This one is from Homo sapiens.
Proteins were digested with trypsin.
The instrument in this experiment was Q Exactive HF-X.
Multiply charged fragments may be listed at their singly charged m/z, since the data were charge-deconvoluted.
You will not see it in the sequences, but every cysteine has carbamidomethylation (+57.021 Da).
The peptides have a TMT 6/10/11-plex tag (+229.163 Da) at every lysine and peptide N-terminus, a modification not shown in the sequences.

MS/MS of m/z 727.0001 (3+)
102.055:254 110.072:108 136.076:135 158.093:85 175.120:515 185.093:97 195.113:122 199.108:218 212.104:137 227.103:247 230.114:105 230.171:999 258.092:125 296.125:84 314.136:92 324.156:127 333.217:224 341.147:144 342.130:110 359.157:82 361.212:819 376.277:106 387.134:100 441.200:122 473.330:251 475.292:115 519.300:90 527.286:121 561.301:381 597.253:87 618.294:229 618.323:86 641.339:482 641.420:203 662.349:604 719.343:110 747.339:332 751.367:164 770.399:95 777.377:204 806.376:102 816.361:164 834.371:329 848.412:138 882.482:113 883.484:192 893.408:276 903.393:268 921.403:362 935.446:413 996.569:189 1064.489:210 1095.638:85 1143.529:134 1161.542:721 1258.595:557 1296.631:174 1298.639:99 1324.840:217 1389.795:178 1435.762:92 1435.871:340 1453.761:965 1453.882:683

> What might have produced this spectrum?
1. MPCESSPPESADTPTSTR - 99%

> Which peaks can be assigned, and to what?
whole tag	230.171
b1+	361.212
y11+	1161.542
y6+	662.349
y12+	1258.595
y1+	175.120
y9+	935.446
y5+	561.301
b6+	921.403
b4+	747.339
b5+	834.371
a6+	893.408
b6-H2O+	903.393
imm. E	102.055
internal PE	227.103
b3+	618.294
a1+	333.217
internal TP	199.108
y10+	1064.489
y7+	777.377
b5-H2O+	816.361
y8+	848.412
y11-H2O+	1143.529
internal PPE	324.156
internal PC	258.092
internal PP	195.113
a4+	719.343
a5+	806.376
internal PCE	387.134
internal SP	185.093
internal PES	314.136
internal PPESAD	597.253
y1-NH3+	158.093
internal PES-H2O	296.125